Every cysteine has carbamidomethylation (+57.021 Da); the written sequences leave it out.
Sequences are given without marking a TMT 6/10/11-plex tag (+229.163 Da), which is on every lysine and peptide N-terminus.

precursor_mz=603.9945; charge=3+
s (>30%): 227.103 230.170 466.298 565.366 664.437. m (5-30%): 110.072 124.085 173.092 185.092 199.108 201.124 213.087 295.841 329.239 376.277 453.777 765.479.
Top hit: VHVVTGTPEETADLL
Confidence: 0.85
Next best: n/a
Mass error: -5.9 ppm
Share of listed intensity explained: 84%
Bonds covered: 5 of 14
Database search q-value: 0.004
Protein: phosphoenolpyruvate carboxykinase (GTP) (pck2, Q6P3H6)
Organism: Danio rerio
Neutral mass: 1808.962 Da
Cleavage: one end was not made by the enzyme
Order not fixed by the main ion series: G6-L15
Ion assignments:
m/z 230.170: cleaved tag
m/z 565.366: b3
m/z 466.298: b2
m/z 227.103: PE internal
m/z 664.437: b4
m/z 110.072: imm H
m/z 201.124: VT internal
m/z 329.239: b1
m/z 173.092: TA internal
m/z 199.108: TP internal
m/z 765.479: b5

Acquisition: The biological source of the sample is Danio rerio. Sample details: material: liver; time: 21 days exposure. The protein sample was treated with trypsin for digestion. Mass spectrometer: Q Exactive.